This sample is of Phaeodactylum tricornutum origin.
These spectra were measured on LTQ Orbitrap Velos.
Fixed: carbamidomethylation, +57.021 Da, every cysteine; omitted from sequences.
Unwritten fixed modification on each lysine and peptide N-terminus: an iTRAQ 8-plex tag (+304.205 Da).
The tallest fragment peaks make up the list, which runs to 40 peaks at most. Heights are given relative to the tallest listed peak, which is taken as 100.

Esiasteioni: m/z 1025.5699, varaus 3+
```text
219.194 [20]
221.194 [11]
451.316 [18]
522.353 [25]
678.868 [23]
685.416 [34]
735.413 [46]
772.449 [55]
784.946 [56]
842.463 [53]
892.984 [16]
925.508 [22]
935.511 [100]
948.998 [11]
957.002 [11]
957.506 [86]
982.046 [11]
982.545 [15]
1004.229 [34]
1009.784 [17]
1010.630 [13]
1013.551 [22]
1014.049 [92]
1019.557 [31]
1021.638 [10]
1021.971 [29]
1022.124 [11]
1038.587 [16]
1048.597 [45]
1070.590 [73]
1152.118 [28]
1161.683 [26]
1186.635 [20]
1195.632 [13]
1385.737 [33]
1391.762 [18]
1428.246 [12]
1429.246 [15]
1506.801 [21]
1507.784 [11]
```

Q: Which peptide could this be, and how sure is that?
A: KTM[Oxidation]QENLVDTELIYSYAK
Estimated probability: 0.99
Other possibilities: none found

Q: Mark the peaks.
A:
- y1, 451.316
- y2, 522.353
- b6++, 678.868
- y3, 685.416
- b7++, 735.413
- y4, 772.449
- b8++, 784.946
- b9++, 842.463
- b10++, 892.984
- y5, 935.511
- b11-NH3++, 948.998
- b11++, 957.506
- precursor-CH4SO+++, 1004.229
- b12++, 1014.049
- precursor-H2O+++, 1019.557
- y6, 1048.597
- b13++, 1070.590
- b14++, 1152.118
- y7, 1161.683
- b15-H2O++, 1186.635
- b15++, 1195.632
- y9, 1391.762
- y10, 1506.801
- y10 isotope, 1507.784

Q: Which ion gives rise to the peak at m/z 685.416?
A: The ion y3 gives the peak at m/z 685.416; it corresponds to the last 3 residues (YAK), charge 1+.